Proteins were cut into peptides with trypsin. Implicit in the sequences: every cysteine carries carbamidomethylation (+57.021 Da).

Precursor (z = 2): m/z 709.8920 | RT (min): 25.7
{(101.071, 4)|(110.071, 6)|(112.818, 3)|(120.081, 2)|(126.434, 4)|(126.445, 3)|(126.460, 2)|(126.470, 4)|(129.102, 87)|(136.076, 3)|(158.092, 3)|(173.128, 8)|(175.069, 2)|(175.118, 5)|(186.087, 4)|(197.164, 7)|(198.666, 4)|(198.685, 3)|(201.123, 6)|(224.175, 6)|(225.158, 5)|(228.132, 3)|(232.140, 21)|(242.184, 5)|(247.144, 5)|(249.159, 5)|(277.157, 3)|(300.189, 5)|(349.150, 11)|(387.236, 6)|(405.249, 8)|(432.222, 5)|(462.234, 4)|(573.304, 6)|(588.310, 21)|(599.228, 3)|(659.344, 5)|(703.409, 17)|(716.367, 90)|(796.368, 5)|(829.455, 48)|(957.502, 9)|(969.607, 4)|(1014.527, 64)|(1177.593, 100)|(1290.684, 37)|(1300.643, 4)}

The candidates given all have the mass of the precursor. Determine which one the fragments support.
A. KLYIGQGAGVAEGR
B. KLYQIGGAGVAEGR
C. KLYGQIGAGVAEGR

Option C. Matches (b and y ions) = 12 for A, 12 for B and 14 for C.

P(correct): 99%
Ion assignments:
- y1, 175.118
- y2, 232.140
- y4, 432.222
- y6, 588.310
- y7, 659.344
- y8, 716.367
- y9, 829.455
- y10, 957.502
- y11, 1014.527
- y12, 1177.593
- y13, 1290.684
- b2, 242.184
- b3, 405.249
- b6, 703.409
- y1-17, 158.092
- b2-18, 224.175
- b2-17, 225.158
- b3-18, 387.236
- b5-17, 573.304
- int. GQ, 186.087
- int. AGV, 228.132
- int. YGQ, 349.150
- int. LYGQ, 462.234
- Imm-Q, 101.071
- Imm-Y, 136.076